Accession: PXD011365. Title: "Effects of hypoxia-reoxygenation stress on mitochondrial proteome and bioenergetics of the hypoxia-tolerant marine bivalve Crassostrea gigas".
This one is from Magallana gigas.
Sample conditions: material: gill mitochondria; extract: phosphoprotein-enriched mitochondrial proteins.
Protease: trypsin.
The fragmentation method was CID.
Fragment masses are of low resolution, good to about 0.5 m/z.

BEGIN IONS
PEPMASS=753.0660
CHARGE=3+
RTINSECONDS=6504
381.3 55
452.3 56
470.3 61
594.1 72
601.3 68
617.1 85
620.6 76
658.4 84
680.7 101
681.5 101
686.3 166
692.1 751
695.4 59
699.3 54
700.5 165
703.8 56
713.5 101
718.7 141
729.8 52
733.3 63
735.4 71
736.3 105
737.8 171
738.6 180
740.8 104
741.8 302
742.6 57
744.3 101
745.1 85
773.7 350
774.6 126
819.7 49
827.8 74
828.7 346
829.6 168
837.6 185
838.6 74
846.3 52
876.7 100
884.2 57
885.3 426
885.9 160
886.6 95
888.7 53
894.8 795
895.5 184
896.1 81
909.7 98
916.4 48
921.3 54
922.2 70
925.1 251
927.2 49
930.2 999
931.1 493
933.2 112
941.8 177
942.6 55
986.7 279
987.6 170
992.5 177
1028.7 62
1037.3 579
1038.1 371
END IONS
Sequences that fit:
* AITIANQANC[Propionamide]PLYIVHVMSK (0.70)
Annotation:
601.3,y5
700.5,y6 +V
594.1,y10^2
737.8,y12^2 +NC[Propionamide]
773.7,y13^2 +A
837.6,y14^2 +Q
894.8,y15^2 +N
930.2,y16^2 +A
986.7,y17^2 +I
1037.3,y18^2 +T
692.1,y18^3
470.3,b5
381.3,b4-H2O
452.3,b5-H2O
695.4,b7-NH3
828.7,b15^2 or y14-H2O^2